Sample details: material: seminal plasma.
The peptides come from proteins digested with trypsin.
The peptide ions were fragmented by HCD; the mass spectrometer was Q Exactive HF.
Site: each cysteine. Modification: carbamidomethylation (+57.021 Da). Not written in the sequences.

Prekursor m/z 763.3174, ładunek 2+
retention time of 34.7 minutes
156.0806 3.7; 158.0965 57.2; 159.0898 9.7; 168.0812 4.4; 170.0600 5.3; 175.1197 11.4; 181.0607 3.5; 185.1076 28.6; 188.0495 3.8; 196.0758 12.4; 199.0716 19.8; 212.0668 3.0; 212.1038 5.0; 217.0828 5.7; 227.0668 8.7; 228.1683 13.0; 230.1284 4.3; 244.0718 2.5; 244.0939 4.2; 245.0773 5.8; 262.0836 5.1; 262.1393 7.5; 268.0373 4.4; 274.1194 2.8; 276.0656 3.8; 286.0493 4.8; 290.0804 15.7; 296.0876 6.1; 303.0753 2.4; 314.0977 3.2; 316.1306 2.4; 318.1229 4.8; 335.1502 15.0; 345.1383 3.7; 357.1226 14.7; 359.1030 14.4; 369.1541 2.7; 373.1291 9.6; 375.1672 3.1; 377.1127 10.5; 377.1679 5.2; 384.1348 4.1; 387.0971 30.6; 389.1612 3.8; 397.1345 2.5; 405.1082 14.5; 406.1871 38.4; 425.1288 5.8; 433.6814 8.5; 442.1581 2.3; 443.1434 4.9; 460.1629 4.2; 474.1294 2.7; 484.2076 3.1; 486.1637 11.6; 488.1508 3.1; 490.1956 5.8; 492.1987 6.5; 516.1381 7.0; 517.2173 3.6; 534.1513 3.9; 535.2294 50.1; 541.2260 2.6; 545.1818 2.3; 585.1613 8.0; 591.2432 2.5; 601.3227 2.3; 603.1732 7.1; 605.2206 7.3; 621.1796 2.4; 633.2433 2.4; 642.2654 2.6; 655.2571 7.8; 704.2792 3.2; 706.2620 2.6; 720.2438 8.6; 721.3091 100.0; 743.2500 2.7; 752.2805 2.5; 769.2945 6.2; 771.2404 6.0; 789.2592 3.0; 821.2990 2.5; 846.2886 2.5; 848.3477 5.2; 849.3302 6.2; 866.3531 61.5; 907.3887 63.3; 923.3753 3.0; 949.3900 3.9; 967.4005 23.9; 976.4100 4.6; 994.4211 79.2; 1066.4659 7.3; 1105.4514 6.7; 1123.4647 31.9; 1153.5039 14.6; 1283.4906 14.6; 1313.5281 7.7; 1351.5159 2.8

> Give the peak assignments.
262.1393 y2 | 377.1679 y3 | 492.1987 y4 | 655.2571 y5 | 769.2945 y6 | 866.3531 y7 | 433.6814 y7²⁺ | 967.4005 y8 | 484.2076 y8²⁺ | 1066.4659 y9 | 1153.5039 y10 | 1313.5281 y11 | 373.1291 b2 | 460.1629 b3 | 752.2805 y6-NH3 | 848.3477 y7-H2O | 849.3302 y7-NH3 | 949.3900 y8-H2O | 442.1581 b3-H2O | 541.2260 b4-H2O | 642.2654 b5-H2O | 185.1076 a1 | 345.1383 a2 | 375.1672 int. PNY | 490.1956 int. PNYD | 605.2206 int. PNYDD | 720.2438 int. PNYDDD | 159.0898 imm(W)

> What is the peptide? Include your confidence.
(+26)-WCSVTPNYDDDK
Confidence: 90%

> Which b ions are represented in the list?
b2 and b3.

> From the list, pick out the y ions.
y2, y3, y4, y5, y6, y7, y8, y9, y10 and y11.